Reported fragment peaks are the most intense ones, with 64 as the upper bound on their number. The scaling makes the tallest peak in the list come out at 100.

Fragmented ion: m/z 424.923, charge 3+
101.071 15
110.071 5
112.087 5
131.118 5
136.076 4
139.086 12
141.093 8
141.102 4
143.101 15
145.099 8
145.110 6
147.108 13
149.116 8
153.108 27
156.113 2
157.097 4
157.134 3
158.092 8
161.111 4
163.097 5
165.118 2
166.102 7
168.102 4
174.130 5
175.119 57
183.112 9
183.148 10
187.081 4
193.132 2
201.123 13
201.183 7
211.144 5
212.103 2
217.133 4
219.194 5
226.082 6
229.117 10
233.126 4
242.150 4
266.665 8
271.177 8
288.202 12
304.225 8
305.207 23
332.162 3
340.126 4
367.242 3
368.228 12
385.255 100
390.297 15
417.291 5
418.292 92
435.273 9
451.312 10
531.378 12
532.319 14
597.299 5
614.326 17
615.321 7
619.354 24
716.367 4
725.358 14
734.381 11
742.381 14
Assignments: 175.119 is y1 | 288.202 is y2 | 385.255 is y3 | 193.132 is y3++ | 614.326 is y5 | 742.381 is y6 | 418.292 is b1 | 531.378 is b2 | 158.092 is y1-NH3 | 271.177 is y2-NH3 | 367.242 is y3-H2O | 368.228 is y3-NH3 | 597.299 is y5-NH3 | 725.358 is y6-NH3 | 390.297 is a1 | 183.148 is internal PL-CO | 211.144 is internal PL | 242.150 is internal IQ | 101.071 is immonium Q | 112.087 is immonium R-NH3
Proposed peptide: (+304.21)-IIQNDPLR (99%)
Matched intensity: 54%
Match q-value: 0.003
Species: Ctenopharyngodon idella
Neutral mass: 1271.747 Da
Residues the ladder does not order: N4-D5

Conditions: The protein sample was treated with trypsin for digestion. Mass spectrometer used: Q Exactive.